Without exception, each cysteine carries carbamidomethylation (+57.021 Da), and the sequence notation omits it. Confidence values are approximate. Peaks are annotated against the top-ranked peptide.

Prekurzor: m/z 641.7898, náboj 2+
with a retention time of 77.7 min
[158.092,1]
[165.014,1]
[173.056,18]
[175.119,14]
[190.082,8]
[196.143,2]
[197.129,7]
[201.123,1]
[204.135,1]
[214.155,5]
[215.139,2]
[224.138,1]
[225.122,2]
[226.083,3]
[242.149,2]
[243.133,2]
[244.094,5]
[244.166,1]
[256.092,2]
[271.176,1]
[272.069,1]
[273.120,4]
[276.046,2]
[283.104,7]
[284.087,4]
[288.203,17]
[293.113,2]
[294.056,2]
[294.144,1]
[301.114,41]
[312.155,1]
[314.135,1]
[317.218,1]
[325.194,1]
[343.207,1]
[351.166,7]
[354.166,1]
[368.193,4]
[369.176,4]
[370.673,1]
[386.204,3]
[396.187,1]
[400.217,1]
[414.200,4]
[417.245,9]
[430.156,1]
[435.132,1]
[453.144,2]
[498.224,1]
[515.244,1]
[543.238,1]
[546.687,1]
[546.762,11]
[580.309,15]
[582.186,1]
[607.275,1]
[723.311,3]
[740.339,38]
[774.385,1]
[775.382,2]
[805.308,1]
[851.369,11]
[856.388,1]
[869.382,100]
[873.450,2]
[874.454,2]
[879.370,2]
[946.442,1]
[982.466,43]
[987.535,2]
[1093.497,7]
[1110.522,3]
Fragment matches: [(175.119, "y1 +R"), (288.203, "y2 +I"), (417.245, "y3 +E"), (580.309, "y4 +Y"), (740.339, "y5 +C"), (370.673, "y5++"), (869.382, "y6 +E"), (982.466, "y7 +I"), (1110.522, "y8 +Q"), (173.056, "b2 +GD"), (301.114, "b3 +Q"), (414.200, "b4 +I"), (543.238, "b5 +E"), (158.092, "y1-NH3"), (271.176, "y2-NH3"), (400.217, "y3-NH3"), (723.311, "y5-NH3"), (851.369, "y6-H2O"), (1093.497, "y8-NH3"), (546.762, "y8-H2O++"), (283.104, "b3-H2O"), (284.087, "b3-NH3"), (396.187, "b4-H2O"), (273.120, "a3"), (386.204, "a4"), (515.244, "a5"), (214.155, "internal-QI-CO"), (215.139, "internal-IE-CO"), (225.122, "internal-IE-H2O"), (242.149, "internal-QI"), (243.133, "internal-IE"), (244.094, "internal-DQ"), (293.113, "internal-YE"), (435.132, "internal-ECY-H2O"), (453.144, "internal-ECY"), (582.186, "internal-ECYE")]
Possible peptides:
- GDQIECYEIR (99%)
Mods: only the fixed ones
Monoisotopic mass: 1281.5660 Da
Explained intensity: 83%
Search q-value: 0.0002
Organism: Aquifex aeolicus
Precursor neutral mass: 1281.565 Da
Order taken from the database: G1-D2

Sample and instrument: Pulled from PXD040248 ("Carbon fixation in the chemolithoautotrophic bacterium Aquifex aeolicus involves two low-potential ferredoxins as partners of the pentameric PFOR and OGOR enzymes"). Taxon: Aquifex aeolicus. Sample details: strain: VF5; material: cells; medium: SME mineral medium with thiosulfate under H2/CO2; time: late exponential phase; extract: total protein extract (5% SDS), S-Trap digestion. Protein cleavage by trypsin. Measured on Q Exactive (HCD).